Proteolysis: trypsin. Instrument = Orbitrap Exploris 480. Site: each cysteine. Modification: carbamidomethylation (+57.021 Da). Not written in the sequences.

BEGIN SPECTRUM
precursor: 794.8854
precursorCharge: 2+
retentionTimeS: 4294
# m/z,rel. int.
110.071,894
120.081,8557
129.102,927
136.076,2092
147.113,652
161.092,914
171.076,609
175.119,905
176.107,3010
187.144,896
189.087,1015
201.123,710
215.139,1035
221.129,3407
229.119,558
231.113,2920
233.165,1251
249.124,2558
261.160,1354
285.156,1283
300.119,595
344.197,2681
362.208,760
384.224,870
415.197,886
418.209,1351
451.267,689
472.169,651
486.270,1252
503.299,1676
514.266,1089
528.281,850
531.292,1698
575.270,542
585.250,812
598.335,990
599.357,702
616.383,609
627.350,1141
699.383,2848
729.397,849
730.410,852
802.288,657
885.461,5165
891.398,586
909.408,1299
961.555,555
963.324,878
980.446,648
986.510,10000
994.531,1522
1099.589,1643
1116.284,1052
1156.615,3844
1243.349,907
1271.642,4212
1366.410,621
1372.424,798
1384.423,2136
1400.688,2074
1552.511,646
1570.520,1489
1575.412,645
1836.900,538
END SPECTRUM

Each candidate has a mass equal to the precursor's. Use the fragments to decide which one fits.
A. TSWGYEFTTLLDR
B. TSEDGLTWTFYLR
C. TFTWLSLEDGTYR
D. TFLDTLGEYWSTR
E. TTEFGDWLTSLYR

Result: B, TSEDGLTWTFYLR. Ion matches (b and y): 4 for A, 11 for B, 2 for C, 3 for D and 2 for E.

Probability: 0.99
Fragment assignments: y7 at 986.510, imm(F) at 120.081, y6 at 885.461, y10 at 1271.642, y9 at 1156.615, int TF-CO at 221.129, int TF-H2O at 231.113, y5 at 699.383, int TF at 249.124, imm(Y) at 136.076, y11 at 1400.688, y8 at 1099.589, int LT at 215.139, b2 at 189.087, y4 at 598.335, a2 at 161.092, y1 at 175.119, int LT-CO at 187.144, b6-H2O at 585.250, y3 at 451.267, b5-H2O at 472.169, b2-H2O at 171.076, b3-H2O at 300.119